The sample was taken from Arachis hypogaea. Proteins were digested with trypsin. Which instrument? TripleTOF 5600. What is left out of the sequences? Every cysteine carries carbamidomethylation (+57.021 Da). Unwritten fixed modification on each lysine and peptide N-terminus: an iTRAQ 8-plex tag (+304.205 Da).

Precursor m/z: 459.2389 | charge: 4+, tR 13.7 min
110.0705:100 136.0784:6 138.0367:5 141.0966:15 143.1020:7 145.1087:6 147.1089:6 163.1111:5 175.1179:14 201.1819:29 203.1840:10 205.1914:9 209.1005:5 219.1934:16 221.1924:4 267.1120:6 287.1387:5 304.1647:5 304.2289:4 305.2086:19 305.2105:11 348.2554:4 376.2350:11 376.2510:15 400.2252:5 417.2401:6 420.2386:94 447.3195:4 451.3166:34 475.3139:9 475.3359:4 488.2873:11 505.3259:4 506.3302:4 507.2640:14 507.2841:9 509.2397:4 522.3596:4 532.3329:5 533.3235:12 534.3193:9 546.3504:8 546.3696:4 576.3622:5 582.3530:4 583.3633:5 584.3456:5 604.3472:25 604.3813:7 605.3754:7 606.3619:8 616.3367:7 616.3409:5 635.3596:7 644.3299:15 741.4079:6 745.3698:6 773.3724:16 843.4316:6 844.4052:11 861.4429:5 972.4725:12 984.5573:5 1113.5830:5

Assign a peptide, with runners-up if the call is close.
1. DSHEAQVQFALER (almost certain)

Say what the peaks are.
y1: 175.1179
y2: 304.1647
y3: 417.2401
y4: 488.2873
y5: 635.3596
b1: 420.2386
b2: 507.2640
b3: 644.3299
b4: 773.3724
b5: 844.4052
b6: 972.4725
y2-NH3: 287.1387
y3-NH3: 400.2252
a3: 616.3367
Imm-H: 110.0705
cleaved tag: 305.2105

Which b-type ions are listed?
b1, b2, b3, b4, b5 and b6.

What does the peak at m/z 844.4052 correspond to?
m/z 844.4052 is labelled b5, which refers to the first 5 residues (DSHEA), charge 1+.

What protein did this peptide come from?
Methyltransferase (Ahy_B03g062566, A0A444ZUP3), residues 237 to 249; it is shared, with other genes numbering 6.

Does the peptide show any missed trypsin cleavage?
No.